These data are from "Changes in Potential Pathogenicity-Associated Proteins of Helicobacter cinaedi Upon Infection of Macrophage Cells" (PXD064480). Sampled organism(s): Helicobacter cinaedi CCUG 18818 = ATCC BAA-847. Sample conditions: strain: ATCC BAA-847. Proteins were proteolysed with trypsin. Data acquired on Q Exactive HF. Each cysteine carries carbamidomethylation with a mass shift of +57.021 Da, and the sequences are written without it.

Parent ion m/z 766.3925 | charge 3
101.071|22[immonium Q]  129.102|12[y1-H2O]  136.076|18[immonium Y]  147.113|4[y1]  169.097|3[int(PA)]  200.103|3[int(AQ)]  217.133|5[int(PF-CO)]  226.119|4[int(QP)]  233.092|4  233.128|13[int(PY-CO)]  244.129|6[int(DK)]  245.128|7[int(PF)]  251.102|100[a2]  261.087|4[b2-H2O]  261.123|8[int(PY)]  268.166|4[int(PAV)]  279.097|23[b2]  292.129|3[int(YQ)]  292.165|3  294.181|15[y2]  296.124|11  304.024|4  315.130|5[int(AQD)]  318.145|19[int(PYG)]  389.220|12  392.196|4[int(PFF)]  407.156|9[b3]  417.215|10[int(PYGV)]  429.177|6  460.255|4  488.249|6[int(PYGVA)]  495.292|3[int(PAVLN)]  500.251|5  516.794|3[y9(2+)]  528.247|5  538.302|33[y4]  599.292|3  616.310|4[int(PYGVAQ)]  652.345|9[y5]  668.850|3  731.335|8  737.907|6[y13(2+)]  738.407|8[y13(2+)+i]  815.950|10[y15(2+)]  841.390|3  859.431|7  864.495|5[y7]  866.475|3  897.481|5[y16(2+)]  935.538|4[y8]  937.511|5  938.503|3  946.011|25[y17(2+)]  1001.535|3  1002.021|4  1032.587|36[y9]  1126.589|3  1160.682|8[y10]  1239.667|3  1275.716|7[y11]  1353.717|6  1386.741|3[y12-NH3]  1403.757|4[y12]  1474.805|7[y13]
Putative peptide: DYQPYGVAQDKPAVLNPFFK
How sure: high
Monoisotopic mass: 2296.1528 Da
Intensity explained: 82%
Bond coverage: 15 of 19
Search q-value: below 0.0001
Protein match: 2-oxoglutarate-acceptor oxidoreductase subunit (oorA, A0AAI8MNW6)
Measured neutral mass: 2296.156 Da